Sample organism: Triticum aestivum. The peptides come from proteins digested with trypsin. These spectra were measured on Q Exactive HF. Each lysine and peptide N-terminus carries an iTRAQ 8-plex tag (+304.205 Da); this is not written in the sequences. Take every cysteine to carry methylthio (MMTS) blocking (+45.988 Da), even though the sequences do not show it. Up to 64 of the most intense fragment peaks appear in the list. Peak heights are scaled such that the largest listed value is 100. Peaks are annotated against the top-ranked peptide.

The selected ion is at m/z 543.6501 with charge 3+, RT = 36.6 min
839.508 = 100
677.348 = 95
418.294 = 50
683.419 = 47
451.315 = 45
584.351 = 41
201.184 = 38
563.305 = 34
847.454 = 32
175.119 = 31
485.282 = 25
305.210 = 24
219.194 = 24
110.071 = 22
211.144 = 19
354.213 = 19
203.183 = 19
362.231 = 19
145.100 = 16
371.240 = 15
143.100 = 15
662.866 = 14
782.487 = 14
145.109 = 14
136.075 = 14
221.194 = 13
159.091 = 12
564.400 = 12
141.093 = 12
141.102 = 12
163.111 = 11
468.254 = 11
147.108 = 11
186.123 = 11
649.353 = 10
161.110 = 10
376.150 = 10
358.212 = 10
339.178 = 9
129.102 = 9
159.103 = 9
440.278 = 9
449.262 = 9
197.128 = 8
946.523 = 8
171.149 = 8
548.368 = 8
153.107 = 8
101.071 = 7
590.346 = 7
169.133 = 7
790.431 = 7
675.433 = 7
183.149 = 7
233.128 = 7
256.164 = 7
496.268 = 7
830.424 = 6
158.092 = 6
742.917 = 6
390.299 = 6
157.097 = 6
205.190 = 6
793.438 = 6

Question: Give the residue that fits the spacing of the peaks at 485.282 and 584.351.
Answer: Peak-to-peak difference 99.069; matches valine (V), residue mass 99.068.

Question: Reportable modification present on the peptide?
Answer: Nope.

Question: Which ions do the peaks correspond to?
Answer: y1 +R = 175.119; y3 +PV = 371.240; y3(2+) = 186.123; y4 +N = 485.282; y5 +V = 584.351; y6 +V = 683.419; y7 +V = 782.487; y8 +G = 839.508; b1 +G = 362.231; b2 +S = 449.262; b3 +N = 563.305; b4 +N = 677.348; b5 +I = 790.431; b6 +G = 847.454; b7 +V = 946.523; y1-17 = 158.092; y3-17 = 354.213; y4-17 = 468.254; b6-17 = 830.424; a4 = 649.353; internal-GV-28 = 129.102; internal-GV = 157.097; internal-PV-28 = 169.133; internal-PV = 197.128; internal-GVV = 256.164; whole tag = 305.210

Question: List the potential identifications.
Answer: GSNNIGVVVNPVR
How sure: 99%

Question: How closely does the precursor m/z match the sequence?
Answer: Against the calculated m/z of 543.6510, the error is -1.7 ppm.